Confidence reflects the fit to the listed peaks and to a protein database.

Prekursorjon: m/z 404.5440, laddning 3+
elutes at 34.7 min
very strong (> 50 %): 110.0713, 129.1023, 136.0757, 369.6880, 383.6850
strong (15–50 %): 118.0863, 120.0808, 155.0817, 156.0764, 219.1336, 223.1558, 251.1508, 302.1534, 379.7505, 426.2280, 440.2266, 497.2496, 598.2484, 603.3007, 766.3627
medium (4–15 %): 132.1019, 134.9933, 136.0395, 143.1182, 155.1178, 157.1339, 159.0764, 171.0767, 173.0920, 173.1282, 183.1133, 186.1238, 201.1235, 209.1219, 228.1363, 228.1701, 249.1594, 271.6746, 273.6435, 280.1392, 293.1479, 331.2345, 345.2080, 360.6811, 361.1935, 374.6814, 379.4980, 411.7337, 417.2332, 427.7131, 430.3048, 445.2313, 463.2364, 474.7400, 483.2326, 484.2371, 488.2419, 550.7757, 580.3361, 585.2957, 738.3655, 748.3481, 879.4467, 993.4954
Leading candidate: HIGHTGYLNTV
How sure: high
PTMs: none | Backbone bonds with an ion: 8 of 10 | Source protein: Small ribosomal subunit protein RACK1 (RACK1, P63244) | Protein's organism: Homo sapiens | Measured neutral mass: 1210.610 Da | Residues the ladder does not order: H1-I2, G3-H4
Ions assigned: imm(H) at 110.0713, y1 at 118.0863, imm(Y) at 136.0757, int TG at 159.0764, y2-H2O at 201.1235, y2 at 219.1336, a2 at 223.1558, int LN at 228.1363, b2 at 251.1508, b5++ at 273.6435, b6-H2O++ at 293.1479, b6++ at 302.1534, b7-H2O++ at 374.6814, b7++ at 383.6850, a4 at 417.2332, b8++ at 440.2266, b4 at 445.2313, b9-H2O++ at 488.2419, b9++ at 497.2496, b6 at 603.3007, a7 at 738.3655, b7-H2O at 748.3481, b7 at 766.3627, b8 at 879.4467, b9 at 993.4954

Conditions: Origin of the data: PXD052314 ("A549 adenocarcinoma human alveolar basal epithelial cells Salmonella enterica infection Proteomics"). The study covers Escherichia coli and Homo sapiens. Conditions of this sample: strain: A549; material: cells. Enzyme field: none; sample not digested. The spectra come from Orbitrap Exploris 480, and fragmentation was by HCD.